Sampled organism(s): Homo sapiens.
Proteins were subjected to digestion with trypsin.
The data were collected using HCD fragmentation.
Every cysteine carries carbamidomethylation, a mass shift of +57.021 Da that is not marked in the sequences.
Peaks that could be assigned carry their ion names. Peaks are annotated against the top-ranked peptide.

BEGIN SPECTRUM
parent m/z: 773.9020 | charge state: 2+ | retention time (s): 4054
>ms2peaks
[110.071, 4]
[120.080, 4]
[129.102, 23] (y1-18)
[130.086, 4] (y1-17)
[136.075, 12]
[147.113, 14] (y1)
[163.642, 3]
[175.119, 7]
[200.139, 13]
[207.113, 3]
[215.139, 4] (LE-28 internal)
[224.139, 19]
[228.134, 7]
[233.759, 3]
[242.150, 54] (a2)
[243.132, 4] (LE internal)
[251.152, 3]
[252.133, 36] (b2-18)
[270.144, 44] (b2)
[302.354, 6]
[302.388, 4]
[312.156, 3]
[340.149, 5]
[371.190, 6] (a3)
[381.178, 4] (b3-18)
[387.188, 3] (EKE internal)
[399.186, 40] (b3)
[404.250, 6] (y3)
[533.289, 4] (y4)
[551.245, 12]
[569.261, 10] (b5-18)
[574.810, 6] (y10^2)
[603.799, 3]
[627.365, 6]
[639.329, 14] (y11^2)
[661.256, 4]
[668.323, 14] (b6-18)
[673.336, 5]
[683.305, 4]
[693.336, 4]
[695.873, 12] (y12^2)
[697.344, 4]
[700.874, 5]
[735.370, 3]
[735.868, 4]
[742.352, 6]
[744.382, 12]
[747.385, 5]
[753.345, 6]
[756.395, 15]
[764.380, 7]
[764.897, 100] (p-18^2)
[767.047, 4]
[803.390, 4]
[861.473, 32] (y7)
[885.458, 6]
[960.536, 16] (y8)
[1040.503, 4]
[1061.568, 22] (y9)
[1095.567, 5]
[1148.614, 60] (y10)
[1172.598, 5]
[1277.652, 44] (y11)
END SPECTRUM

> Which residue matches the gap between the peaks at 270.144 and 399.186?
The gap equals 129.042 and corresponds to glutamate (E), which has a residue mass of 129.043.

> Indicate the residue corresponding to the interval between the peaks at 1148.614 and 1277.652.
A gap of 129.038 fits glutamate (E), residue mass 129.043.

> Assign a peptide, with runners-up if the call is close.
* (+42.01)-NLESTVSQIEKEK 99%

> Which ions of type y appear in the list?
y1, y3, y4, y7, y8, y9, y10, y11 and y12.

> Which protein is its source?
Rho-associated protein kinase 1 (ROCK1, Q13464), residues 476 to 488.

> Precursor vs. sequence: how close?
m/z (calc) = 773.9016; error = +0.5 ppm.